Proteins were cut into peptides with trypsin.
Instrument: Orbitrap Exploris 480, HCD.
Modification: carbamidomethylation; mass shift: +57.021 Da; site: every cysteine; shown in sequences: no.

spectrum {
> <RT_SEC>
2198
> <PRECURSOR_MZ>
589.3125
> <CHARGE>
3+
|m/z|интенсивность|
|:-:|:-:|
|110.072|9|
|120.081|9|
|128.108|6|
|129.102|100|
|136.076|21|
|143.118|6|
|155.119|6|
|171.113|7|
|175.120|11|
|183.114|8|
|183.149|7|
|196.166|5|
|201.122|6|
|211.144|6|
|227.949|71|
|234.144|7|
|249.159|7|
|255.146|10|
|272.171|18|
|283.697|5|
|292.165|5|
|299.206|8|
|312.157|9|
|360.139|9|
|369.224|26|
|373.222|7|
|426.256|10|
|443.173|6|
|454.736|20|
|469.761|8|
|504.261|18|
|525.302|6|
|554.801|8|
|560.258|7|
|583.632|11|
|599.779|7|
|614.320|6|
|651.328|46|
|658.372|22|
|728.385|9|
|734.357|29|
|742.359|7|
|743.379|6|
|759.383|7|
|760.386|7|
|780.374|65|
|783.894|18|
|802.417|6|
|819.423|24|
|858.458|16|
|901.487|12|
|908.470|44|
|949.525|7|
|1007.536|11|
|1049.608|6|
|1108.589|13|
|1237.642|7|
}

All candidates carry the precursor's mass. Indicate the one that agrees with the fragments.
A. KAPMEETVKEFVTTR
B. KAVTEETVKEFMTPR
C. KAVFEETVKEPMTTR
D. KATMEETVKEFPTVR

B, sequence KAVTEETVKEFMTPR.

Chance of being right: 99%
Fragment matches: 120.081 -> immonium F, 143.118 -> int AV-CO, 171.113 -> int AV, 175.120 -> y1, 183.114 -> b2-NH3, 201.122 -> int VT, 255.146 -> y2-NH3, 272.171 -> y2, 299.206 -> b3, 360.139 -> int TEE, 373.222 -> y3, 454.736 -> y7++, 504.261 -> y4, 554.801 -> y9++, 583.632 -> prec-NH3+++, 651.328 -> y5, 734.357 -> y12++, 742.359 -> b7-NH3, 759.383 -> b7, 780.374 -> y6, 783.894 -> y13++, 819.423 -> y14++, 858.458 -> b8, 908.470 -> y7, 1007.536 -> y8, 1108.589 -> y9, 1237.642 -> y10